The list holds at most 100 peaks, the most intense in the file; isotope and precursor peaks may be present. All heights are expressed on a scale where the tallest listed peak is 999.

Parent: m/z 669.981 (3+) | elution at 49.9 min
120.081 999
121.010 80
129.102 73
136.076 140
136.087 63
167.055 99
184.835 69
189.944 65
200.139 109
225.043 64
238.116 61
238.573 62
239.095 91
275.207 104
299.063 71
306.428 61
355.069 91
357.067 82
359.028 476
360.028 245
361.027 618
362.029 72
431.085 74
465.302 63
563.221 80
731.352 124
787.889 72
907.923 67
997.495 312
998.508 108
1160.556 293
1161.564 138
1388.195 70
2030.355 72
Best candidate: DGFNLDSVYSSQASFDKK
Match probability: 0.90
Other possibilities: nothing close
Modifications: none; Chemical formula: C88H130N22O32; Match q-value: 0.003; Taxon: Clostridioides difficile; Precursor neutral mass: 2006.921 Da; Stretches of unproven order: D1-N4, D6-V8, S10-D16
Peak identities: 120.081 Imm-F, 129.102 y1-H2O, 136.076 Imm-Y, 275.207 y2, 731.352 y13++, 787.889 y14++, 997.495 y9, 1160.556 y10, 1161.564 y10 isotope

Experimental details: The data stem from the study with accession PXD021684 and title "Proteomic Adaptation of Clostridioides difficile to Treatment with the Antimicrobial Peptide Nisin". Species of origin: Clostridioides difficile 630. Conditions of this sample: strain: 630Δerm; genotype: wild type; material: cells; medium: brain heart infusion; treatment: none (control, before nisin); time: 0 min; extract: membrane fraction; method: Q Exactive, top10 DDA. Digestion enzyme: trypsin. Acquired with HCD fragmentation.